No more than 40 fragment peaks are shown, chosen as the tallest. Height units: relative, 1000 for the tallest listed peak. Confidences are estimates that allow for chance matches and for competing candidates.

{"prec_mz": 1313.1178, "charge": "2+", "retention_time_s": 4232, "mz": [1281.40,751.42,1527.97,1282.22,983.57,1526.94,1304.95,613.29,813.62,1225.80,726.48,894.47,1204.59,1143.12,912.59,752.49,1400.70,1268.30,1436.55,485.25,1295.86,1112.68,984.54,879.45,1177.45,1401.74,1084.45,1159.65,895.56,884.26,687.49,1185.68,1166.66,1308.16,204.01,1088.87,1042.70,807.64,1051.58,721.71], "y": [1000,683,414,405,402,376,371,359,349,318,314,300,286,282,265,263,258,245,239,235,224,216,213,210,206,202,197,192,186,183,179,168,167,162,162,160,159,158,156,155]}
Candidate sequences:
- AFHEQLSVAEITNSAFEPASM[+15.9949]MAK - possible, 55%
- AFHEQLSVAEITNSAFEPASMM[+15.9949]AK - possible, 40%
Peaks accounted for under the best match:
| m/z | ion |
|---|---|
| 485.25 | b4 |
| 613.29 | b5 |
| 726.48 | b6 |
| 751.42 | y7 |
| 752.49 | y7+i |
| 813.62 | b7 |
| 894.47 | b8-18 |
| 912.59 | b8 |
| 983.57 | b9 |
| 984.54 | b9+i |
| 1112.68 | b10 |
| 1185.68 | y11 |
| 1225.80 | b11 |
| 1400.70 | y13 |
| 1401.74 | y13+i |
| 1527.97 | b14 |

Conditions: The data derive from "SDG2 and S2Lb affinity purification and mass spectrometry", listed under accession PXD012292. The sample derives from Arabidopsis thaliana. Affinity purification-mass spectrometry was used to identify proteins interacting with the Arabidopsis histone H3K4 methyltransferase SDG2 and the COMPASS-like subunit S2Lb. Immunoprecipitates from myc-SDG2 and S2Lb-GFP expressing seedlings were compared with wild-type seedling controls across biological replicates. Experimental condition: material: seedlings; time: 10 days old. The sample was digested using trypsin. What were the spectra measured on? Orbitrap Fusion. Expect fragment mass errors of up to 0.5 m/z.